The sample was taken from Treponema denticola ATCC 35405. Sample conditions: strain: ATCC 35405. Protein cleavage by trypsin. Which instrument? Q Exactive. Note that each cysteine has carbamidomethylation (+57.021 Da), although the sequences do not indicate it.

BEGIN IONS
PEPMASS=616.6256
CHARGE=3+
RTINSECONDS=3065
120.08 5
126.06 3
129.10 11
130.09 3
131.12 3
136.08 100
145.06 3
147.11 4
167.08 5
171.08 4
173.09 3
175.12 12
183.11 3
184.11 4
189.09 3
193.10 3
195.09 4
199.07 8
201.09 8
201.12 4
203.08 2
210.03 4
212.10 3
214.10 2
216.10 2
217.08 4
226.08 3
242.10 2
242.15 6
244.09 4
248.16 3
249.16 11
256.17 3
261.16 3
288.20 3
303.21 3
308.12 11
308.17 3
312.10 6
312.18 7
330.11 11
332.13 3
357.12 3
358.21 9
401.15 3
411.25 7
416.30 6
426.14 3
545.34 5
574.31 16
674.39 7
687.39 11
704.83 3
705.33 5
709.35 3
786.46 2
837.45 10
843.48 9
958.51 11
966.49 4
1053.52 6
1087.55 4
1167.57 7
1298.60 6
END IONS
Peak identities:
136.08  Imm-Y
173.09  int. AE-CO
175.12  y1
189.09  a2
199.07  b2-H2O
201.09  int. AE
203.08  int. MA
216.10  int. NE-CO
217.08  b2
226.08  int. NE-H2O
244.09  int. NE
312.18  y2
330.11  b3-H2O
332.13  int. MAE
401.15  b4-H2O
411.25  y3
574.31  y4
687.39  y5
786.46  y6
843.48  y7
958.51  y8
1087.55  y9
Match: ESMAEVNEDGVIYVHR
Estimated confidence: 0.99
Calculated mass: 1846.8520 Da
Precursor error: +1.6 ppm
Bonds covered: 10 of 15
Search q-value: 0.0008
Taxon: Treponema denticola
Measured neutral mass: 1846.855 Da
Order not fixed by the main ion series: E1-S2, M3-N7